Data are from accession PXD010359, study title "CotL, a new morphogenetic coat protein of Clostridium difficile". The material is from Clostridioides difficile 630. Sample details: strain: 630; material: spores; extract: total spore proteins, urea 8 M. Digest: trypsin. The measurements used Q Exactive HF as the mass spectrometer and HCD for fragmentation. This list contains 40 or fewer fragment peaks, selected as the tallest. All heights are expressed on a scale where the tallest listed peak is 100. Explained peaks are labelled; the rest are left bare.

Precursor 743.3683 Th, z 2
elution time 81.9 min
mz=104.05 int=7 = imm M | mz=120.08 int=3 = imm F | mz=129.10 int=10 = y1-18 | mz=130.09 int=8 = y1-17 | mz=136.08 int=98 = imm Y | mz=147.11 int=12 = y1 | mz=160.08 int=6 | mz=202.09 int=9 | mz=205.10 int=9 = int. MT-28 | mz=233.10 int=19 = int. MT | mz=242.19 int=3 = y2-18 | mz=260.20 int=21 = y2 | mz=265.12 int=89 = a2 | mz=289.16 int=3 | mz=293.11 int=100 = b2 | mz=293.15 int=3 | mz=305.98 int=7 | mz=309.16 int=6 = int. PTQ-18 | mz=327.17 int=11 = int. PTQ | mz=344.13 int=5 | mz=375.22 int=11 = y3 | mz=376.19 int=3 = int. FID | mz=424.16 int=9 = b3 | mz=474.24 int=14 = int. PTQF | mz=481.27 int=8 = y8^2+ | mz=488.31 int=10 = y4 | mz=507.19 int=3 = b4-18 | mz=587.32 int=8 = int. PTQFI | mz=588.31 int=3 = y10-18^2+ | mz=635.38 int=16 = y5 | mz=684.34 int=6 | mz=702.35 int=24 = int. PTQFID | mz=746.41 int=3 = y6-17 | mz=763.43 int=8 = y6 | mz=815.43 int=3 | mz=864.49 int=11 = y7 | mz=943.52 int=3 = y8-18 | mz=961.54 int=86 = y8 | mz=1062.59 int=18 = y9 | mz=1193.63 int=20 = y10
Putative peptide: YEMTPTQFIDLK
Confidence in the match: confident
Chemical formula: C68H104N14O21S
Theoretical neutral mass: 1484.7221 Da
Error: -0.0 ppm
Bonds covered: 10 of 11
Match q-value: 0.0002
Species: Clostridioides difficile